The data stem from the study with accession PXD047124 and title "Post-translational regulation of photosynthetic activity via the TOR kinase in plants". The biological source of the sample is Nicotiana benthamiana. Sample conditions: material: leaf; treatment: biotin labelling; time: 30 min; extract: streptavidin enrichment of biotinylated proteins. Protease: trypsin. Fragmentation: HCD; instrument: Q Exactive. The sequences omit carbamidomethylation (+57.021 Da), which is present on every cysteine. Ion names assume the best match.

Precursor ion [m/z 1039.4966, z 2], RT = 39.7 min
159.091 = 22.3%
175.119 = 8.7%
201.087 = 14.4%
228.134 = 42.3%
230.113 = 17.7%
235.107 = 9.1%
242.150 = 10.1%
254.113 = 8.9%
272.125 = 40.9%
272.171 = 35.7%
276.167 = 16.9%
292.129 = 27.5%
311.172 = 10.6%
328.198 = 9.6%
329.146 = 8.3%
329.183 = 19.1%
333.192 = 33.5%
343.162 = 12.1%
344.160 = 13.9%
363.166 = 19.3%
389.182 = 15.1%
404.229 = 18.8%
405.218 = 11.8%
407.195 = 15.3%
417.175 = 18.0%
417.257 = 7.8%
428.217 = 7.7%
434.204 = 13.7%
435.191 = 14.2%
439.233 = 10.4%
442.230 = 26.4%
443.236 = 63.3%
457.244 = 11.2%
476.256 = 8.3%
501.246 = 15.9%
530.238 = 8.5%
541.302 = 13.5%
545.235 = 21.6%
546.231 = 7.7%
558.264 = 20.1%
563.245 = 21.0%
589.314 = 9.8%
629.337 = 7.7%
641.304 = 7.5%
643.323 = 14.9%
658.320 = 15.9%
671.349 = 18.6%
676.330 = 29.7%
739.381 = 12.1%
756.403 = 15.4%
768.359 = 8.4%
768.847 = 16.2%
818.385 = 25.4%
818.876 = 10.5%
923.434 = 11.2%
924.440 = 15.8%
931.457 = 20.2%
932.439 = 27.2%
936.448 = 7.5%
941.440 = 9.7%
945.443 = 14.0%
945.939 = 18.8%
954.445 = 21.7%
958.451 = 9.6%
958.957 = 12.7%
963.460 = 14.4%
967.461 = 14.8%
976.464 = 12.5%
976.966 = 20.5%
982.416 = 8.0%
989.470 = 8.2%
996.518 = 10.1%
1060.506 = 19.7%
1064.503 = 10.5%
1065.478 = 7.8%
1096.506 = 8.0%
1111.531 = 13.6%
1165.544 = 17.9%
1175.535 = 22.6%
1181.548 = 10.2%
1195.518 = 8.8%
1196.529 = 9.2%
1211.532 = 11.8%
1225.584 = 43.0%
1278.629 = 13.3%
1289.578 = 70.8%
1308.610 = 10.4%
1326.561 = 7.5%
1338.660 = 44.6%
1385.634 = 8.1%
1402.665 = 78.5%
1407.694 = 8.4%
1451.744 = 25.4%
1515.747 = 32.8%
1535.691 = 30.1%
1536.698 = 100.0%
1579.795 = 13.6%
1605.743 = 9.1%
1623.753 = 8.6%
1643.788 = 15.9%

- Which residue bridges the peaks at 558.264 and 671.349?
  The distance between the peaks is 113.085, which fits the residue mass of leucine or isoleucine (L/I), 113.084.

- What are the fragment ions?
  y1: 175.119
b2: 201.087
b3-H2O: 254.113
b3: 272.125
y2: 272.171
internal IND: 343.162
internal AYQ: 363.166
a4: 407.195
b4-H2O: 417.175
internal AAYQ: 434.204
b4: 435.191
y4: 443.236
b5-H2O: 545.235
y5: 558.264
b5: 563.245
b6-H2O: 658.320
y6: 671.349
b6: 676.330
y7: 818.385
y8: 931.457
y9: 1060.506
y10-CH4SO: 1111.531
y10: 1175.535
y11-CH4SO: 1225.584
y11: 1289.578
y12-CH4SO: 1338.660
y12-NH3: 1385.634
y12: 1402.665
y13-CH4SO: 1451.744
y13: 1515.747
y14: 1643.788

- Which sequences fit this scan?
  * EAAYQIINDELM[Oxidation]LDGNPR	99%

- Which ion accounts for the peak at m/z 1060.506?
  The peak at m/z 1060.506 belongs to y9, i.e. the last 9 residues (ELMLDGNPR), charge 1+.

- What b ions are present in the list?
  b2, b3, b4, b5 and b6.

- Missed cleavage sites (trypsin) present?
  No missed cleavages.

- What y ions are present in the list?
  y1, y2, y4, y5, y6, y7, y8, y9, y10, y11, y12, y13 and y14.